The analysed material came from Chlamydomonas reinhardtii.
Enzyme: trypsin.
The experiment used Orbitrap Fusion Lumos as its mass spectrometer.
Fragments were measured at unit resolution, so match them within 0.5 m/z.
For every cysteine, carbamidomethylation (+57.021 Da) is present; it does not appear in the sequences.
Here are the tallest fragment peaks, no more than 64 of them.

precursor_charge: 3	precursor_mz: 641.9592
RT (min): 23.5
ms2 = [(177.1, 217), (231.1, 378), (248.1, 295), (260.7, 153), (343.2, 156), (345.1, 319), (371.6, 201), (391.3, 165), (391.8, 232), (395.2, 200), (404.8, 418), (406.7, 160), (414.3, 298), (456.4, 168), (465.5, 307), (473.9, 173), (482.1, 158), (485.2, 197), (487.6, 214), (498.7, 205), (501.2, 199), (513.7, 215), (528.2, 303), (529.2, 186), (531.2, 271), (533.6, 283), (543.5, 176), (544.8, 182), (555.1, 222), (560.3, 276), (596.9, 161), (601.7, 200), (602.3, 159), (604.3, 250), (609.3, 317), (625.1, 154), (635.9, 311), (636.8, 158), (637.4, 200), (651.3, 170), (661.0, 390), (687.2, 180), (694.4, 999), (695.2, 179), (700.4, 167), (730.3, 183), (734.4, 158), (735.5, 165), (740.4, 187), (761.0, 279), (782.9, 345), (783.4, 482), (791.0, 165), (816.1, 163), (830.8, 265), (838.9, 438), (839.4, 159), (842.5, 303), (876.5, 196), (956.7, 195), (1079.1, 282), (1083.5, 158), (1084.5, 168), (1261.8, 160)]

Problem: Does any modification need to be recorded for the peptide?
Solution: Nope.

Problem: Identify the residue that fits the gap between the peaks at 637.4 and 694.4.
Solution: The separation is 57.0, consistent with glycine (G) at residue mass 57.0.

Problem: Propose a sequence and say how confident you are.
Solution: SCLSRHGGGGGGFGGGGFGSR (99%)

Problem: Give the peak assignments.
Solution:
| m/z | ion |
|---|---|
| 248.1 | b2 |
| 343.2 | b3-H2O or b11+++ |
| 485.2 | b10++ |
| 513.7 | b11++ |
| 604.3 | b5 |
| 637.4 | y7 |
| 661.0 | y16++ |
| 694.4 | y8 |
| 838.9 | y19++ |
| 1083.5 | b12 |

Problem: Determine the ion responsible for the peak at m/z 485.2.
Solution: m/z 485.2, ion b10++, the first 10 residues (SCLSRHGGGG), charge 2+.